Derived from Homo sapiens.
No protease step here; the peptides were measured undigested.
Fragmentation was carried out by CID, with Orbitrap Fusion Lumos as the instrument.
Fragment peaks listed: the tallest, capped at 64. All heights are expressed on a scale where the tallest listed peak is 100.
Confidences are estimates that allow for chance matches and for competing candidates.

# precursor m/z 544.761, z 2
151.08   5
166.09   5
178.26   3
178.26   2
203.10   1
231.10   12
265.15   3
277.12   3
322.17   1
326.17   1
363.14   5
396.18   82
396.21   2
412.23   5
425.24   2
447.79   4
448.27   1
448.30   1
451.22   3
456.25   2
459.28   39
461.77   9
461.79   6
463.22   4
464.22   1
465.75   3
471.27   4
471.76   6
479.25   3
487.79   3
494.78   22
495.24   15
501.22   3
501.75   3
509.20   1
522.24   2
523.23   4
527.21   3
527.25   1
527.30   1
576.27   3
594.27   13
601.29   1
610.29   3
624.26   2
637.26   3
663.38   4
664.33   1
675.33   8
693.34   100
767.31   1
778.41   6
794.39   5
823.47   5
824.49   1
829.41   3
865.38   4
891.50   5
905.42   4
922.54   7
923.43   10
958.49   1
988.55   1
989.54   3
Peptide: TYTEVVTEF
Estimated probability: 99%
Formula: C50H73N9O18
Monoisotopic mass: 1087.5074 Da
Share of listed intensity explained: 56%
Cleavages seen: 4 of 8
Protein match: Adipocyte enhancer-binding protein 1 (AEBP1, Q8IUX7)
Protein's organism: Homo sapiens
Measured neutral mass: 1087.507 Da
Order not fixed by the main ion series: T1-V5
Ion assignments:
166.09 y1
396.18 y3
495.24 y4
594.27 b5
693.34 b6
794.39 b7
923.43 b8
277.12 y2-H2O
576.27 b5-H2O
675.33 b6-H2O
905.42 b8-H2O
203.10 int(TE-CO)
231.10 int(TE)
Probably co-isolated: VPLDERIVF/2 at m/z 544.31, with y2 265.15, b4 425.24, y5 663.38, y6 778.41, b7 823.47, y7 891.50, b8 922.54, y8 988.55